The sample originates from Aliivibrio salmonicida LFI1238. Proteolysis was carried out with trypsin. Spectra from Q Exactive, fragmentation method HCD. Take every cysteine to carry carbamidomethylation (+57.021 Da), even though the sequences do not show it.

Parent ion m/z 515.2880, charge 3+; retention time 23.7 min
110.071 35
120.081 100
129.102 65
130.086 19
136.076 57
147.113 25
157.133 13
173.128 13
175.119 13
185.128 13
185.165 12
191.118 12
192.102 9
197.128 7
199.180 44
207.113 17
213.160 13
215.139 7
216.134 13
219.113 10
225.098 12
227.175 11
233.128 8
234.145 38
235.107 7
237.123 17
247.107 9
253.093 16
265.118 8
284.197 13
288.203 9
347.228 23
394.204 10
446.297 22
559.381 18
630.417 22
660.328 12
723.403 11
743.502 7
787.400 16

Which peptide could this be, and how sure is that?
{"FSHDGKELAIVLSK": 0.99}

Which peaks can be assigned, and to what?
ion	m/z
immonium H	110.071
immonium F	120.081
y1-18	129.102
y1-17	130.086
y1	147.113
int LA-28	157.133
int LA	185.128
int IV-28	185.165
a2	207.113
int IV	213.160
y4-17^2	215.139
y2-18	216.134
int SH	225.098
y2	234.145
b2	235.107
int HD	253.093
int AIV	284.197
y3	347.228
y4	446.297
y5	559.381
y6	630.417
y7	743.502

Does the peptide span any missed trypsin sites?
The peptide has 1, after K6.

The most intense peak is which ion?
The annotation at m/z 120.081 is immonium F, which stands for the immonium ion of phenylalanine.

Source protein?
Tol-Pal system protein TolB (tolB, B6EGK3), residues 271 to 284.

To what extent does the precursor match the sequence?
Calc. m/z 515.2875, error +1.0 ppm.